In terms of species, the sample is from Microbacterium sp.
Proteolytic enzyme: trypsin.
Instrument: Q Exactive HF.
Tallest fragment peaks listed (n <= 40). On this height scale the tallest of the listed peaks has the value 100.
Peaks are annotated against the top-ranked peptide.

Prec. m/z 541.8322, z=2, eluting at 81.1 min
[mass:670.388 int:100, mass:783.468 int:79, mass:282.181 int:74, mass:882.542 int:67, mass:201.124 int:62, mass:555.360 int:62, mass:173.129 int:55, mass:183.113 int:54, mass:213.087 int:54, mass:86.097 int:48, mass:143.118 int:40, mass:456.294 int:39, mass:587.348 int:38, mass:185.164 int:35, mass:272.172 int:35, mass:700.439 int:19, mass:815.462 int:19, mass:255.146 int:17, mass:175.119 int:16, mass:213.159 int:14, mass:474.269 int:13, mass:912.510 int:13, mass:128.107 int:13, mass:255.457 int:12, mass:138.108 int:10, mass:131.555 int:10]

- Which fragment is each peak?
  y1 = 175.119, y2 = 272.172, y4 = 456.294, y5 = 555.360, y6 = 670.388, y7 = 783.468, y8 = 882.542, b2 = 201.124, y2-17 = 255.146, b2-18 = 183.113, b3-18 = 282.181, a2 = 173.129, int. VI-28 = 185.164, int. VI = 213.159, imm L/I = 86.097

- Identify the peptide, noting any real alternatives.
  {"VTVIDVALPR": "99%"}
Another precursor seems to contribute: GIPDIIAVER (2+, m/z 541.81): y4 = 474.269, y5 = 587.348, y6 = 700.439, y7 = 815.462, y8 = 912.510